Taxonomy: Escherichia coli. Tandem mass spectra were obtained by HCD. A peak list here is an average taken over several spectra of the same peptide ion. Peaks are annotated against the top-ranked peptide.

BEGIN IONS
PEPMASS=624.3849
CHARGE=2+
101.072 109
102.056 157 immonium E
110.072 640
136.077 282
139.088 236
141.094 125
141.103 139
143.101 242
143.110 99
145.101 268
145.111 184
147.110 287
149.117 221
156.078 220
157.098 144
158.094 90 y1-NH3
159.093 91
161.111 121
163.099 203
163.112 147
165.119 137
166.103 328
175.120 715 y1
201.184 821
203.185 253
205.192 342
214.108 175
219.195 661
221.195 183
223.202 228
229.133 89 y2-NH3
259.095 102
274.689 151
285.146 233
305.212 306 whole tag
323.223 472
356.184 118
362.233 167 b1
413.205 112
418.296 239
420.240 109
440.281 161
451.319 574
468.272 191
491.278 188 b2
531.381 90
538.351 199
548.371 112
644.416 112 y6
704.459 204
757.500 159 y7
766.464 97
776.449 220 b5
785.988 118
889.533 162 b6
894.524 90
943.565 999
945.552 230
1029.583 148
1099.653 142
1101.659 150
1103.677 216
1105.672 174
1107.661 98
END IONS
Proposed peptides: {"(itraq8)-GELTAIIAR": "90%"}
PTMs: an iTRAQ 8-plex tag on the N-terminus
Elemental formula: C48[13C]7H98N15[15N]O16
Calculated monoisotopic mass: 1246.7552 Da
Intensity explained: 16%
Bond coverage: 6 of 8
Stretches of unproven order: T4-A5, I7-A8